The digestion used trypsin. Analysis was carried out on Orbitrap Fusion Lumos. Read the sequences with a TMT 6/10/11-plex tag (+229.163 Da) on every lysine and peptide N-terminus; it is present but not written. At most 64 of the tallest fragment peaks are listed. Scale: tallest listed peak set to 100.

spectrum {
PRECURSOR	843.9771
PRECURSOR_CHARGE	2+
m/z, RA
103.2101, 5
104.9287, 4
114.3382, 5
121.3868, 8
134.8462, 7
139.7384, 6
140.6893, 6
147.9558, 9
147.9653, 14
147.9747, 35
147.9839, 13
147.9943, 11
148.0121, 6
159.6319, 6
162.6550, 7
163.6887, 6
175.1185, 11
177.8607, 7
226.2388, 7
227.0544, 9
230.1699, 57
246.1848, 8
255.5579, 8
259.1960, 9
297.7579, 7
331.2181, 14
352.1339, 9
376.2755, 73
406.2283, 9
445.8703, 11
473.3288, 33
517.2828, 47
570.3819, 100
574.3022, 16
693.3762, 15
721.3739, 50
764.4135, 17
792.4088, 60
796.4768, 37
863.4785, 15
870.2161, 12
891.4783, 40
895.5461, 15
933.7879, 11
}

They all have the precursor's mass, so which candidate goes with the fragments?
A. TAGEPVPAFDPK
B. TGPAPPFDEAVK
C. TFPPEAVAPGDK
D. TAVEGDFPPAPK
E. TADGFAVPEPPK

Option E: TADGFAVPEPPK. Matched b and y ions per candidate: 3 for A, 2 for B, 2 for C, 3 for D and 11 for E.

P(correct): 99%
Fragment annotation: 230.1699 [cleaved tag], 331.2181 [b1+], 376.2755 [y1+], 473.3288 [y2+], 517.2828 [b3+], 570.3819 [y3+], 574.3022 [b4+], 693.3762 [a5+], 721.3739 [b5+], 764.4135 [a6+], 792.4088 [b6+], 796.4768 [y5+], 863.4785 [a7+], 891.4783 [b7+], 895.5461 [y6+]